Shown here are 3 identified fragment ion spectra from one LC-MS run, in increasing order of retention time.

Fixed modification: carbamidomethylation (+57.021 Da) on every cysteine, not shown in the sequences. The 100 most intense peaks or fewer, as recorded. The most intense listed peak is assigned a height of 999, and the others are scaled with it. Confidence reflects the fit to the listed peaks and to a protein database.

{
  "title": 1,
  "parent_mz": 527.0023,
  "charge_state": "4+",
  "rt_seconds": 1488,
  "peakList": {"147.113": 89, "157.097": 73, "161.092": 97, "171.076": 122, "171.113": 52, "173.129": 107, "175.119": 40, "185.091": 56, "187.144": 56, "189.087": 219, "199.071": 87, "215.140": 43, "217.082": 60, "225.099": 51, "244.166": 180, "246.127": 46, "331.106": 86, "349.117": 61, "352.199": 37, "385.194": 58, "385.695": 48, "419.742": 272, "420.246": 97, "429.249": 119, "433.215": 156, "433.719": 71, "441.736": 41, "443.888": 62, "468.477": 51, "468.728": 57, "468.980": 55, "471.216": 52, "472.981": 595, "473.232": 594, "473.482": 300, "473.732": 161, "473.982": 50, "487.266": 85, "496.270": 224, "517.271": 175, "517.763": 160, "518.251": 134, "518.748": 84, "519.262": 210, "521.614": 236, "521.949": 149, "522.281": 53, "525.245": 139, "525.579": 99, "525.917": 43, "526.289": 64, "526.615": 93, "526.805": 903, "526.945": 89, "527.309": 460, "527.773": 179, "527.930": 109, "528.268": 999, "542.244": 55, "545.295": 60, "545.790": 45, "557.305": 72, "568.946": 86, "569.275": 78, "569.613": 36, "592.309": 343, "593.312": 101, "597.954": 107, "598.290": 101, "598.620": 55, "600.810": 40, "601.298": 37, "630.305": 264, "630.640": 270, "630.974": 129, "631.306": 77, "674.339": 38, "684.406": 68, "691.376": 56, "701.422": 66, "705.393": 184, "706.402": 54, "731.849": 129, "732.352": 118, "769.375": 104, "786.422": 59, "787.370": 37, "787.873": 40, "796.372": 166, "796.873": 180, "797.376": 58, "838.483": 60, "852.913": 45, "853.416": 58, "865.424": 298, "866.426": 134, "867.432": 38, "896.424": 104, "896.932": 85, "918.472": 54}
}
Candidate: ESPSLEDEETKKEEETPK - confident
Molecular formula: C87H141N21O39
Cleavages seen: 9 of 17
Species: Homo sapiens
Observed mass: 2103.980 Da
Assigned peaks: y1 147.113, a2 189.087, b2-H2O 199.071, b2 217.082, y2 244.166, y16 4+ 472.981, y16 4+ M+1 473.232, y16 4+ M+2 473.482, y16 4+ M+3 473.732, internal PSLED 542.244, y9 2+ 545.295, y14 3+ 568.946, y14 3+ M+1 569.275, y14 3+ M+2 569.613, y15 3+ 597.954, y15 3+ M+1 598.290, y15 3+ M+2 598.620, y10-H2O 2+ 600.810, y10-NH3 2+ 601.298, y16 3+ 630.305, y16 3+ M+1 630.640, y16 3+ M+2 630.974, y16 3+ M+3 631.306, y11 2+ 674.339, y12 2+ 731.849, y12 2+ M+1 732.352, y13-H2O 2+ 787.370, y13-H2O 2+ M+1 787.873, y13 2+ 796.372, y13 2+ M+1 796.873, y13 2+ M+2 797.376, y14 2+ 852.913, y14 2+ M+1 853.416, y15 2+ 896.424, y15 2+ M+1 896.932

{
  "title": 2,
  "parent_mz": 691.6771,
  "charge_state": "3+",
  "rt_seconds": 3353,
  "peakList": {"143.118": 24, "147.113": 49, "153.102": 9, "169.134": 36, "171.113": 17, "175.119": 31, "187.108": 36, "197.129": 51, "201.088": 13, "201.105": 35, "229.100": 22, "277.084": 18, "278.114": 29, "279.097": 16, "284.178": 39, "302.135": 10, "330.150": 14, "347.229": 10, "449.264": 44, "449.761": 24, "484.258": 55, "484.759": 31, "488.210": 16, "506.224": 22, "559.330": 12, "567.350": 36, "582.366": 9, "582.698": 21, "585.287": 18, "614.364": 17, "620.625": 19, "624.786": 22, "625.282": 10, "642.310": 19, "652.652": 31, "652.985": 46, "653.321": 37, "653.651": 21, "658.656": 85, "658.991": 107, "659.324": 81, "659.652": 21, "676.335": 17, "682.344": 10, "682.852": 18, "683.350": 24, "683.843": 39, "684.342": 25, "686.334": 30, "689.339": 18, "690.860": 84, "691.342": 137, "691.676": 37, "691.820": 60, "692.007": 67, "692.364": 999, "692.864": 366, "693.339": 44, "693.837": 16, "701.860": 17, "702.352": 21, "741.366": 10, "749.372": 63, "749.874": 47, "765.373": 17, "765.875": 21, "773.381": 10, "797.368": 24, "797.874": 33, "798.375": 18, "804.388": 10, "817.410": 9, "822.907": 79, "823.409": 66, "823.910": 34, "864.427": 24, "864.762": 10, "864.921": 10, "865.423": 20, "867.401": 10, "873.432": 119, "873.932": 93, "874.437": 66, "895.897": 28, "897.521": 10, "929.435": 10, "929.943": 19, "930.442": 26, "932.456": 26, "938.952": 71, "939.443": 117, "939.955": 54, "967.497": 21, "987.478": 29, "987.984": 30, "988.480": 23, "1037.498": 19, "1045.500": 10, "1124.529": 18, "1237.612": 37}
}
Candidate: VPMTFITNSN[+0.9840]GEVDHRVR - confident
Molecular formula: C88H141N27O29S
Cleavages seen: 10 of 17
Species: Homo sapiens
Observed mass: 2072.009 Da
Assigned peaks: a2 169.134, y1 175.119, b2 197.129, y4 2+ 284.178, internal PMT 330.150, y8 2+ 484.258, y8 2+ M+1 484.759, y4 567.350, y10 2+ 585.287, y11 2+ 642.310, y17 3+ 658.656, y17 3+ M+1 658.991, y17 3+ M+2 659.324, y17 3+ M+3 659.652, prec 3+ 691.676, prec 3+ M+1 692.007, y13 2+ 749.372, y13 2+ M+1 749.874, y14 2+ 822.907, y14 2+ M+1 823.409, y14 2+ M+2 823.910, y15-H2O 2+ 864.427, y15-H2O 2+ M+1 864.921, y15-H2O 2+ M+2 865.423, y15 2+ 873.432, y15 2+ M+1 873.932, y15 2+ M+2 874.437, y16-H2O 2+ 929.943, y16-NH3 2+ 930.442, y16 2+ 938.952, y17 2+ 987.478, y17 2+ M+1 987.984, y17 2+ M+2 988.480

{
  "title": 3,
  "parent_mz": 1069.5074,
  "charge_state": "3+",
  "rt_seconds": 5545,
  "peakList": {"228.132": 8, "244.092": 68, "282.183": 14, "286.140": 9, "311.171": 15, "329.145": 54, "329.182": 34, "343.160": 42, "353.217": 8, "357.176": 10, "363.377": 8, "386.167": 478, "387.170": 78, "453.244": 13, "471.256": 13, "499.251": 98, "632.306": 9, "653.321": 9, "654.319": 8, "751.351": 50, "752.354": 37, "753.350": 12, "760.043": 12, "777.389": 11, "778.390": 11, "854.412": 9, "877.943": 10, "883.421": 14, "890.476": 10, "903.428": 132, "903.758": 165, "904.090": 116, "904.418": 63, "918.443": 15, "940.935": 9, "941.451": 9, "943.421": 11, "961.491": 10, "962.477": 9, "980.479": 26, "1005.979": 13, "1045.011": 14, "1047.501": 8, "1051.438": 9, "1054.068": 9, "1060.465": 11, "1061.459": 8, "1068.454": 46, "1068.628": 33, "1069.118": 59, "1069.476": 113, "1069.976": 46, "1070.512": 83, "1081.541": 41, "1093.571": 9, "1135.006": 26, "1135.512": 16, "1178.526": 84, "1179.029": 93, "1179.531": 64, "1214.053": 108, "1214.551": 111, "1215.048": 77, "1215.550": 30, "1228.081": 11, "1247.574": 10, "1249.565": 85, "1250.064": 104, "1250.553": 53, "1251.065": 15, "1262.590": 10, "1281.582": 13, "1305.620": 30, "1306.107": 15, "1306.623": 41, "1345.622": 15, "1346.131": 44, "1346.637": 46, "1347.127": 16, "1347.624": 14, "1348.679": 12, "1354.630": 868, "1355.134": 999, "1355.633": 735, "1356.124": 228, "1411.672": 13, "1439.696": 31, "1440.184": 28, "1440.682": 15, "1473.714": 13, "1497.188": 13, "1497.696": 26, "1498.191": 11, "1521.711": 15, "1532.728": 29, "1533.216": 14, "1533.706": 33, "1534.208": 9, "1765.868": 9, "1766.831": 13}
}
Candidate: [+43.0058]-VADGLPLAASMQEDEQSGRDLQQYQSQAK - fairly confident
Molecular formula: C132H212N40O51S
Cleavages seen: 13 of 28
Species: Homo sapiens
Observed mass: 3205.500 Da
Assigned peaks: internal ADG 244.092, internal PLA 282.183, internal DGL 286.140, b3 329.145, y3-NH3 329.182, internal PLAA 353.217, internal DLQ 357.176, b4 386.167, b4 M+1 387.170, a5 471.256, b5 499.251, y15 2+ 883.421, y16 2+ 940.935, y8-H2O 962.477, y8 980.479, y18-H2O 2+ 1060.465, y9 1093.571, y19 2+ 1135.006, y19 2+ M+1 1135.512, y20 2+ 1178.526, y20 2+ M+1 1179.029, y20 2+ M+2 1179.531, y21 2+ 1214.053, y21 2+ M+1 1214.551, y21 2+ M+2 1215.048, y21 2+ M+3 1215.550, y22 2+ 1249.565, y22 2+ M+1 1250.064, y24-H2O 2+ 1345.622, y24-NH3 2+ 1346.131, y24-NH3 2+ M+1 1346.637, y24-NH3 2+ M+2 1347.127, y24-NH3 2+ M+3 1347.624, y24 2+ 1354.630, y24 2+ M+1 1355.134, y24 2+ M+2 1355.633, y24 2+ M+3 1356.124, y26 2+ 1439.696, y27 2+ 1497.188, y27 2+ M+1 1497.696, y27 2+ M+2 1498.191, b28-H2O 2+ 1521.711, y28 2+ 1532.728, y15 1765.868

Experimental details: The origin of the sample is Homo sapiens. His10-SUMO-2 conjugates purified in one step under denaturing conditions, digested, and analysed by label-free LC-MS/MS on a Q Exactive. Recorded for this sample: strain: U2OS; treatment: untreated; time: 0 h; extract: His10-SUMO-2 conjugate purification (denaturing). Enzyme: trypsin. Fragmentation was done with HCD.